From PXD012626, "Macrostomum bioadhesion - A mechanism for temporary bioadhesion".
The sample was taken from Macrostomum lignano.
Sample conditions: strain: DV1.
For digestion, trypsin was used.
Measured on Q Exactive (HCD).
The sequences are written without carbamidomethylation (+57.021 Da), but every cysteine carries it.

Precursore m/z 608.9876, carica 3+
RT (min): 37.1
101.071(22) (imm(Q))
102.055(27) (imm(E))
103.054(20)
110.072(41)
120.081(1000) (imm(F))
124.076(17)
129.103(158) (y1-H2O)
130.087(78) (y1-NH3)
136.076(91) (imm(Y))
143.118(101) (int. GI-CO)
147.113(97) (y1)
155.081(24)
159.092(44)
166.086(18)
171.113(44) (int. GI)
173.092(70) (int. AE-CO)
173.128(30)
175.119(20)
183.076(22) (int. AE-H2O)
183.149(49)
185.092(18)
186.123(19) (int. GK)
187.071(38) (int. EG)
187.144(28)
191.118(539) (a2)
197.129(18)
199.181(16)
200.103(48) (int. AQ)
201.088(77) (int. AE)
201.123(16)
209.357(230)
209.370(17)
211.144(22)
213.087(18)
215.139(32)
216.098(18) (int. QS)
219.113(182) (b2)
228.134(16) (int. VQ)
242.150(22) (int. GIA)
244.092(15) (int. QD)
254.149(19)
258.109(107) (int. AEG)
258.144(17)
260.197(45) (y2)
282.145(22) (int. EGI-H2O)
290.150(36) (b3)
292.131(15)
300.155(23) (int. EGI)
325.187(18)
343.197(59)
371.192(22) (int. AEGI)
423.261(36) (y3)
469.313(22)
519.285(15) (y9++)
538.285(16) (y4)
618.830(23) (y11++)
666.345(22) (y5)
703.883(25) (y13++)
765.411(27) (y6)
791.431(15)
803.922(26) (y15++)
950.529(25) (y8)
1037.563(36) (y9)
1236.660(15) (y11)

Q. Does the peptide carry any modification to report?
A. No, there is none to report.

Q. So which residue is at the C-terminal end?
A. The residue is lysine (K).

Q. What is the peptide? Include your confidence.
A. AFAEGIAQSGKVQDYLK
Match probability: 0.99

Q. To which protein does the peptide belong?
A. Glutathione transferase (BOX15_Mlig024113g1, A0A267ELD5), residues 254 to 270 (other genes whose proteins hold it: 3).

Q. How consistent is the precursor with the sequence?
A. Theoretical m/z 608.9879; mass error -0.4 ppm.